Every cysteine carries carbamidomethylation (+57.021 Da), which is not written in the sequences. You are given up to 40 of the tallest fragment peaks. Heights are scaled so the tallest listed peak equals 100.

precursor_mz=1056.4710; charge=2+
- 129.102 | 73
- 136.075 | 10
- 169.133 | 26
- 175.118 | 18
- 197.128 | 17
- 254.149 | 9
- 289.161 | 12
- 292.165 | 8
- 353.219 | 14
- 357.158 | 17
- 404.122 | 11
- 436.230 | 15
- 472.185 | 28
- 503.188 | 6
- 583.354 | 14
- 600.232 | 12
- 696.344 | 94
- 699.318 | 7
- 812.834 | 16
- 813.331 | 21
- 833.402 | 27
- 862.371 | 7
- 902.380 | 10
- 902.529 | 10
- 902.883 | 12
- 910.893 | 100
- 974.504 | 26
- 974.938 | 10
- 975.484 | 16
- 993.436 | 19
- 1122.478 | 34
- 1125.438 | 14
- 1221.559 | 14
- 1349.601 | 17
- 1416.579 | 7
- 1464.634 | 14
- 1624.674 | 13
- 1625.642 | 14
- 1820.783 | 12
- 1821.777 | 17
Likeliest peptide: YKPVCN(deam)QVECHPYFNR 0.95
Modified residues: deamidation on N6
Calculated mass: 2110.9353 Da
Precursor mass error: -3.7 ppm
Share of listed intensity explained: 74%
Backbone bonds with an ion: 14 of 15
Taxon: Homo sapiens
Precursor neutral mass: 2110.927 Da
Peak assignments: 910.89 -> y14++; 696.34 -> y5; 1122.48 -> y8; 472.19 -> int. PVCN(deam); 833.40 -> y6; 169.13 -> int. PV-CO; 813.33 -> y12++ M+1; 993.44 -> y7; 175.12 -> y1; 1349.60 -> y10; 357.16 -> int. PVC; 1821.78 -> y14 M+1; 197.13 -> int. PV; 812.83 -> y12++; 436.23 -> y3; 1464.63 -> y11; 1221.56 -> y9; 1624.67 -> y12; 1820.78 -> y14; 289.16 -> y2; 902.88 -> y14-NH3++ M+1; 404.12 -> int. CN(deam)Q; 136.08 -> immonium Y; 974.94 -> y15++; 902.38 -> y14-NH3++; 292.17 -> b2; 862.37 -> y13++; 503.19 -> int. VCN(deam)Q

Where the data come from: Sample species: Homo sapiens. Sample conditions: run type: fraction series; strain: MHCC97H; material: cells; health: hepatocellular carcinoma; method: Q Exactive, data-dependent LC-MS/MS. The method of fragmentation was HCD.